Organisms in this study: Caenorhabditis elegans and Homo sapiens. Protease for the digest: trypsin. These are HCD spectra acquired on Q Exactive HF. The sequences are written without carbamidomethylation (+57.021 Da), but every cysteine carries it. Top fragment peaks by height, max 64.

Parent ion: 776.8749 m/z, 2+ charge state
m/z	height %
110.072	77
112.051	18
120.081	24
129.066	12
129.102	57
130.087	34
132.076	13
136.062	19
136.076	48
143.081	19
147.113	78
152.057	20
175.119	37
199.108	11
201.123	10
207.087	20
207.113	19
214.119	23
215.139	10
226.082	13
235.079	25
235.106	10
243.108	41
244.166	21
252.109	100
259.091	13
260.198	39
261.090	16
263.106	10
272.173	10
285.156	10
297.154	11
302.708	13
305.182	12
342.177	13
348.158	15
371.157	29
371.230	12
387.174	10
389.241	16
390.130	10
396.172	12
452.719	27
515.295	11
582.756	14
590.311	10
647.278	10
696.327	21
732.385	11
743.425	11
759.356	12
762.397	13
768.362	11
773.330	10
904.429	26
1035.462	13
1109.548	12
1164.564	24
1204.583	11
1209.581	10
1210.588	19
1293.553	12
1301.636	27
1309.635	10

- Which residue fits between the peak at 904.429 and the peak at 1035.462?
  The difference is 131.033, which corresponds to methionine (M), residue mass 131.040.

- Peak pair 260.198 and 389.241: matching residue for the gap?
  The residue matching the gap of 129.043 is glutamate (E), residue mass 129.043.

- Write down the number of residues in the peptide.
  13 residues long.

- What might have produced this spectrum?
  HNHTDSVLMEEIK
Conf.: firm, 99%

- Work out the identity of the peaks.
  147.11	y1
260.20	y2
389.24	y3
762.40	y6
1164.56	y10
1301.64	y11
252.11	b2
396.17	b7++
904.43	b8
452.72	b8++
1035.46	b9
582.76	b10++
1293.55	b11
647.28	b11++
129.10	y1-H2O
130.09	y1-NH3
371.23	y3-H2O
235.08	b2-NH3
371.16	b3-H2O
773.33	b7-H2O
387.17	b7-H2O++
768.36	parent-NH3++
259.09	int EE
261.09	int ME
390.13	int MEE
110.07	imm H

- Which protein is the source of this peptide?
  26S proteasome non-ATPase regulatory subunit 1 (rpn-2, Q18115, Caenorhabditis elegans), residues 322 to 334.

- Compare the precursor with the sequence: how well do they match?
  Expected m/z 776.8748; deviation +0.1 ppm.